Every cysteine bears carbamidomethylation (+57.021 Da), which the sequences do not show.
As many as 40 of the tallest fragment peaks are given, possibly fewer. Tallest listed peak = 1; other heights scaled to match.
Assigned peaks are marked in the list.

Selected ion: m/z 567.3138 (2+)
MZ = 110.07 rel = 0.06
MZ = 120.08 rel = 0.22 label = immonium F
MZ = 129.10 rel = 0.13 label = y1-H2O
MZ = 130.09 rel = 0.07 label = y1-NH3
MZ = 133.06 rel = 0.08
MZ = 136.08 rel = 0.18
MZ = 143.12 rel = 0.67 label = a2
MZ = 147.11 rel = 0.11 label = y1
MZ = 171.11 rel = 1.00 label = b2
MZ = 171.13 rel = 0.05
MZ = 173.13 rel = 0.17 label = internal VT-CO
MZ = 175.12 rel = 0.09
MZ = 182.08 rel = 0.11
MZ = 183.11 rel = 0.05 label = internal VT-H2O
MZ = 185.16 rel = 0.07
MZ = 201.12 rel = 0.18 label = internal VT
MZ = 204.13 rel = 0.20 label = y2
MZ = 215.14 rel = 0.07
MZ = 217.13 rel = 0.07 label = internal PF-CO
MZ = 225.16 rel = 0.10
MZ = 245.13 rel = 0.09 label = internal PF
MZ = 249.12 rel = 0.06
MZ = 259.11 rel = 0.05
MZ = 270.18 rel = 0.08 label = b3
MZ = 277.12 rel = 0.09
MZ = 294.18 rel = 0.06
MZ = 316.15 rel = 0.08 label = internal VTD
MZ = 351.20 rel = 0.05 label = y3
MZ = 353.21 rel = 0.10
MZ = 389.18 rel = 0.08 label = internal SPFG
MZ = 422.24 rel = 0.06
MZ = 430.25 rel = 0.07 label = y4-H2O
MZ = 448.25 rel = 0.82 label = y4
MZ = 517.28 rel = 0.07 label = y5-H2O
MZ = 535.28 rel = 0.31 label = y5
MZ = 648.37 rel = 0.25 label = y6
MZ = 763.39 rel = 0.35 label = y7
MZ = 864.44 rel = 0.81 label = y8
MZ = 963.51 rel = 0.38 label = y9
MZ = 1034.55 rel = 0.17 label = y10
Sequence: VAVTDLSPFGK - 99%
Mods: none | Molecular formula: C52H84N12O16 | Error: +0.2 ppm | Share of listed intensity explained: 84% | Cleavages seen: 10 of 10 | Protein: Dimethylglycine dehydrogenase, mitochondrial (DMGDH, Q9UI17) | Location: 529-539 | Measured neutral mass: 1132.613 Da | Order taken from the database: none

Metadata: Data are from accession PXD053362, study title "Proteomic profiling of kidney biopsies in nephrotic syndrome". The sample was taken from Homo sapiens. Sample conditions: material: laser-microdissected kidney biopsy tissue (FFPE); clinical group: idiopathic nephrotic syndrome. Proteins were proteolysed with trypsin. Spectra from Orbitrap Exploris 480, fragmentation method HCD.